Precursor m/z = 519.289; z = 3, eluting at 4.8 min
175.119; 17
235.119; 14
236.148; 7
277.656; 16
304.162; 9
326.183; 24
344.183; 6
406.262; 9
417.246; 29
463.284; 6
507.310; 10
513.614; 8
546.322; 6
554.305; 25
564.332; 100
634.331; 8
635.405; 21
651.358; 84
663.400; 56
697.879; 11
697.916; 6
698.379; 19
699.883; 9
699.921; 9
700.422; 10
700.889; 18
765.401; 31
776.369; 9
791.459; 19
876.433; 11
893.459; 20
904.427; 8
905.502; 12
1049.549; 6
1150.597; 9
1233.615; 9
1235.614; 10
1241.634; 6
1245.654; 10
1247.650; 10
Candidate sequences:
1) (tmtpro)-TTGVQNPHIER (99%)
Elemental formula: C60[13C]7H111N19[15N]2O21
Share of listed intensity explained: 77%
Organism: Mus musculus
Precursor neutral mass: 1554.845 Da
Termini: one end was not made by the enzyme
Order not fixed by the main ion series: none
Annotation: 175.119 [y1] | 304.162 [y2] | 417.246 [y3] | 554.305 [y4] | 277.656 [y4(2+)] | 651.358 [y5] | 326.183 [y5(2+)] | 765.401 [y6] | 893.459 [y7] | 1049.549 [y9] | 1150.597 [y10] | 406.262 [b1] | 507.310 [b2] | 564.332 [b3] | 663.400 [b4] | 791.459 [b5] | 905.502 [b6] | 634.331 [y5-NH3] | 876.433 [y7-NH3] | 546.322 [b3-H2O] | 635.405 [a4] | 513.614 [precursor-NH3(3+)] | 235.119 [int(PH)]

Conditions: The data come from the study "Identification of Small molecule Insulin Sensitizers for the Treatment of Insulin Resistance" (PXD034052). Sample from Mus musculus. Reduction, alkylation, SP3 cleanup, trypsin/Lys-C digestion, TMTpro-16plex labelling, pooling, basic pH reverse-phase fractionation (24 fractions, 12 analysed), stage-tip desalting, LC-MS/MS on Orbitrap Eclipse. Proteins were subjected to digestion with trypsin. Mass spectrometer Orbitrap Eclipse, fragmentation HCD.